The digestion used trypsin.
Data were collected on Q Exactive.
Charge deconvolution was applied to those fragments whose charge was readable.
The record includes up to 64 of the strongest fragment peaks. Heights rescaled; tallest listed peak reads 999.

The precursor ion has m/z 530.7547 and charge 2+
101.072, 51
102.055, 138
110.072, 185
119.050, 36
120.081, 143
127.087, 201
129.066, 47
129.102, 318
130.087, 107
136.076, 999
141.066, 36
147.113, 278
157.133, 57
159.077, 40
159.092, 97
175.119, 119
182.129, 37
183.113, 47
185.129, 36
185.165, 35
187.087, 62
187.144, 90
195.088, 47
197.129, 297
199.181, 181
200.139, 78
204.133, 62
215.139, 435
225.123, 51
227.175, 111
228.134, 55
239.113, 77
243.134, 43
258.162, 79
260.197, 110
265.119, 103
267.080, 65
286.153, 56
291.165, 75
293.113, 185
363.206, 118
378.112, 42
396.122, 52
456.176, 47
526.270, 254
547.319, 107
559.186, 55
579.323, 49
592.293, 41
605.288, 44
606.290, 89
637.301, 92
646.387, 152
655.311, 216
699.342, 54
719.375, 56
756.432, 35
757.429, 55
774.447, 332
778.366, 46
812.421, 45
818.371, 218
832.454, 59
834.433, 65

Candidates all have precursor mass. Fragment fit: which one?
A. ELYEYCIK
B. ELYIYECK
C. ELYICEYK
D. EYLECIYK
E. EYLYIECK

The answer is ELYEYCIK, option A. Per candidate, the matched b and y ions number 7 for A, 4 for B, 4 for C, 4 for D and 3 for E.

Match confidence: very strong
Annotated peaks: 147.11 = y1 | 260.20 = y2 | 363.21 = y3 | 526.27 = y4 | 655.31 = y5 | 818.37 = y6 | 243.13 = b2 | 129.10 = y1-18 | 130.09 = y1-17 | 637.30 = y5-18 | 225.12 = b2-18 | 102.06 = a1 | 215.14 = a2 | 265.12 = internal-YE-28 | 267.08 = internal-YC | 293.11 = internal-YE | 378.11 = internal-EYC-18 | 396.12 = internal-EYC | 456.18 = internal-YEY | 559.19 = internal-YEYC | 136.08 = immonium Y